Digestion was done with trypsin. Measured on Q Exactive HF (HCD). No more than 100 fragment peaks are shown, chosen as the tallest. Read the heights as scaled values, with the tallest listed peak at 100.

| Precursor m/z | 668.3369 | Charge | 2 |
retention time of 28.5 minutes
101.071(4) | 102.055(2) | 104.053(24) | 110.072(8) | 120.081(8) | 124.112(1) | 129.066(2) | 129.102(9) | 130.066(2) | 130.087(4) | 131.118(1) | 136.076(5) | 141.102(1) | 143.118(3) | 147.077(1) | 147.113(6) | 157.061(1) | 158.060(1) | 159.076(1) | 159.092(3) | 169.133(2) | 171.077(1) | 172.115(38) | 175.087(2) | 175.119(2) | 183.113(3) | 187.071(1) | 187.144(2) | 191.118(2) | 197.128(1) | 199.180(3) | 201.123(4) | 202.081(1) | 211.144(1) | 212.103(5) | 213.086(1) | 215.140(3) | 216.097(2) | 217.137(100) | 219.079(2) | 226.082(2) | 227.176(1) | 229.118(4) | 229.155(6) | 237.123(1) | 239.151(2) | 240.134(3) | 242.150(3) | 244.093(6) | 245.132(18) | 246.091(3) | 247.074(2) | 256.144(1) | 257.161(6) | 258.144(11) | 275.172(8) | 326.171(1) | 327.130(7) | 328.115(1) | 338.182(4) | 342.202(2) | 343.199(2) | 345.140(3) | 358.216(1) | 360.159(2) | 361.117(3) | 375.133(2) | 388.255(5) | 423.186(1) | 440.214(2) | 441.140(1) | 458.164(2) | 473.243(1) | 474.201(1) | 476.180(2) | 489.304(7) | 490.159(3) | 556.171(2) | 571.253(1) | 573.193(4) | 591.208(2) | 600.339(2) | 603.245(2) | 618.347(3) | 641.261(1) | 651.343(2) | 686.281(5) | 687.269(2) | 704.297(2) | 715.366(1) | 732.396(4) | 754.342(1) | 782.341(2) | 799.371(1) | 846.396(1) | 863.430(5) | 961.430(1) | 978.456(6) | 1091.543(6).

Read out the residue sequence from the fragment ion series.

Precursor at m/z 668.3369 and 2+, hence neutral mass 1334.659 Da.

y-ion series, C-terminus onward, starting at 19.018 (water plus a proton):
y1 147.113: +128.095 = K
y2 275.172: +128.059 = Q
y3 388.255: +113.083 = L/I
y4 489.304: +101.049 = T
y5 618.347: +129.043 = E
y6 732.396: +114.049 = N
y7 863.430: +131.034 = M
y8 978.456: +115.026 = D
y9 1091.543: +113.087 = L/I
Taking the last y ion from MH+ leaves 244.12 = tentatively F + P, or L/I + M, order unknown

Reading the b ions from the N-terminus, with a proton (1.007) as the start:
b2 245.132: +244.125 = tentatively F + P, or L/I + M, order unknown
b3 358.216: +113.084 = L/I
b4 473.243: +115.027 = D

From these steps alone: <244.125>LDMNETLQK. Any L could be I.

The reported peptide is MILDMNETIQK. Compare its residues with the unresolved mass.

- MI: calculated 244.125, observed 244.125
Total: 1334.657 Da calculated, 1334.659 Da from the precursor.

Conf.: 99%
Marked peaks:
imm Q: 101.071
imm E: 102.055
imm M: 104.053
y(1)-H2O+: 129.102
y(1)-NH3+: 130.087
y(1)+: 147.113
internal TI-CO: 187.144
internal TI-H2O: 197.128
internal IL-CO: 199.180
internal LD-CO: 201.123
internal TI: 215.140
internal NE-CO: 216.097
a(2)+: 217.137
internal DM-CO: 219.079
internal NE-H2O: 226.082
internal IL: 227.176
internal LD: 229.118
internal IQ: 242.150
internal NE: 244.093
b(2)+: 245.132
internal MN: 246.091
internal DM: 247.074
y(2)-H2O+: 257.161
y(2)-NH3+: 258.144
y(2)+: 275.172
internal NET-H2O: 327.130
internal ILD: 342.202
internal TIQ: 343.199
internal NET: 345.140
b(3)+: 358.216
internal LDM: 360.159
internal DMN: 361.117
internal MNE: 375.133
y(3)+: 388.255
b(4)+: 473.243
internal LDMN: 474.201
internal MNET: 476.180
y(4)+: 489.304
internal DMNE: 490.159
y(5)-H2O+: 600.339
y(5)+: 618.347
y(6)-NH3+: 715.366
y(6)+: 732.396
y(7)-NH3+: 846.396
y(7)+: 863.430
y(8)-NH3+: 961.430
y(8)+: 978.456
y(9)+: 1091.543